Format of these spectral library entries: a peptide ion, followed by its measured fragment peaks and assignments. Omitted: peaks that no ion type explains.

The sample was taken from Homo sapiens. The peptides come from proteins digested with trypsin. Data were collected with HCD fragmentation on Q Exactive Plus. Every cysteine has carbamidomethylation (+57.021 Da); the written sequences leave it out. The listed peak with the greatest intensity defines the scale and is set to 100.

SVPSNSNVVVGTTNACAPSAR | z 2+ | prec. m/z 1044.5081
159.113	5 <a2>
175.119	25 <y1>
299.136	5 <internal-PSN>
386.167	9 <internal-PSNS>
430.242	30 <y4>
500.208	5 <internal-PSNSN>
501.280	6 <y5>
554.255	6 <b6-H2O>
599.277	38 <internal-PSNSNV>
661.304	6 <y6>
767.362	6 <b8-H2O>
846.389	5 <y8>
947.436	10 <y9>
951.458	31 <y19++>
1105.507	100 <y11>
1204.573	58 <y12>
1303.644	66 <y13>
1402.718	17 <y14>
Confidence: firm, 98%

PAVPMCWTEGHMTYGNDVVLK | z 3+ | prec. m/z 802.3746
110.072	4 <immonium H>
129.102	6 <y1-H2O>
130.086	4 <y1-NH3>
133.044	1 <immonium C(cam)>
141.102	29 <a2>
147.113	9 <y1>
159.092	1 <immonium W>
169.097	100 <b2>
201.105	6 <internal-PM-CO>
229.100	4 <internal-PM>
240.170	2 <a3>
242.186	1 <y2-H2O>
260.197	12 <y2>
268.165	22 <b3>
359.265	6 <y3>
365.218	1 <b4>
389.131	9 <internal-PMC>
450.160	1 <internal-YGND>
458.333	5 <y4>
575.211	2 <internal-PMCW>
676.258	1 <internal-PMCWT>
713.320	4 <y18+++>
744.426	4 <y7>
805.299	1 <internal-PMCWTE>
875.419	3 <y15++>
907.488	4 <y8>
955.429	6 <y16++>
974.397	2 <b17++>
1008.534	6 <y9>
1020.956	2 <y17++>
1060.473	3 <y18-H2O++>
1069.478	24 <y18++>
1119.010	2 <y19++>
1139.577	6 <y10>
1276.635	2 <y11>
1333.658	4 <y12>
1462.690	3 <y13>
1563.754	3 <y14>
1749.824	1 <y15>
Confidence: firm, 99%

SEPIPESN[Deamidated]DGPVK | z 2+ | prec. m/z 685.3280
129.102	11 <y1-H2O>
130.086	4 <y1-NH3>
147.113	11 <y1>
183.149	80 <internal-PI-CO>
189.087	15 <a2>
199.108	4 <internal-EP-CO>
211.144	26 <internal-PI>
217.082	26 <b2>
227.102	7 <internal-EP>
286.140	3 <a3>
314.134	29 <b3>
399.225	5 <a4>
400.256	25 <y4>
409.207	9 <b4-H2O>
427.217	4 <b4>
472.222	43 <y9++>
515.283	19 <y5>
544.191	4 <internal-PESN[Deamidated]D>
630.308	6 <y6>
717.339	15 <y7>
846.385	6 <y8>
925.429	7 <y9-H2O>
943.436	100 <y9>
1056.515	3 <y10>
1153.579	7 <y11>
Confidence: firm, 99%